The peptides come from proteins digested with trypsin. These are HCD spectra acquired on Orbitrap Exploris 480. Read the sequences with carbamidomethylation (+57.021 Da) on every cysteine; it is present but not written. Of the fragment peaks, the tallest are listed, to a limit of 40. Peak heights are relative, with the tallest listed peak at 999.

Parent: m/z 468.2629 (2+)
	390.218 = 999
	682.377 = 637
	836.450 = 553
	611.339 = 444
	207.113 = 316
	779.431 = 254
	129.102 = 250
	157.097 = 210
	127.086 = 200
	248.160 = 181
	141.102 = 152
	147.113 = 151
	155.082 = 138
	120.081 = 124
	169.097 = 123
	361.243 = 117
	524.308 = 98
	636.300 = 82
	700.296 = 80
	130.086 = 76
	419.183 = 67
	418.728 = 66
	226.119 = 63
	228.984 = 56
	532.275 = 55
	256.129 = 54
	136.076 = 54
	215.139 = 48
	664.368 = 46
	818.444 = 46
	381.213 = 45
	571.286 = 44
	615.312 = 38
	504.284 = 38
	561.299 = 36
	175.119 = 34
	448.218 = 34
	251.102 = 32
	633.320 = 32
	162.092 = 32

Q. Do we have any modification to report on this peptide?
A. No modifications to list.

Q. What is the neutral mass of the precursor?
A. That works out to 934.511 Da: (m/z − 1.00728) × 2.

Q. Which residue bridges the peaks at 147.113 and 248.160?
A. The distance between the peaks is 101.047, which fits the residue mass of threonine (T), 101.048.

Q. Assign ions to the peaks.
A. 147.113 -> y1 +K | 248.160 -> y2 +T | 361.243 -> y3 +L | 524.308 -> y4 +Y | 611.339 -> y5 +S | 682.377 -> y6 +A | 779.431 -> y7 +P | 390.218 -> y7++ | 836.450 -> y8 +G | 418.728 -> y8++ | 157.097 -> b2 +VG | 130.086 -> y1-NH3 | 664.368 -> y6-H2O | 381.213 -> y7-H2O++ | 818.444 -> y8-H2O | 129.102 -> a2 | 127.086 -> internal GP-CO | 141.102 -> internal PA-CO | 155.082 -> internal GP | 169.097 -> internal PA | 215.139 -> internal LT | 226.119 -> internal GPA | 251.102 -> internal SY | 256.129 -> internal PAS | 532.275 -> internal PASYL | 633.320 -> internal PASYLT | 136.076 -> imm. Y

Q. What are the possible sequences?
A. VGPASYLTK
Confidence in the match: 99%

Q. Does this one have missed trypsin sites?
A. None present.

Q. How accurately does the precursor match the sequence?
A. We calculate m/z 468.2635, so the error is -1.2 ppm.

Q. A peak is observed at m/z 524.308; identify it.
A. The signal at m/z 524.308 corresponds to y4, namely the last 4 residues (YLTK), charge 1+.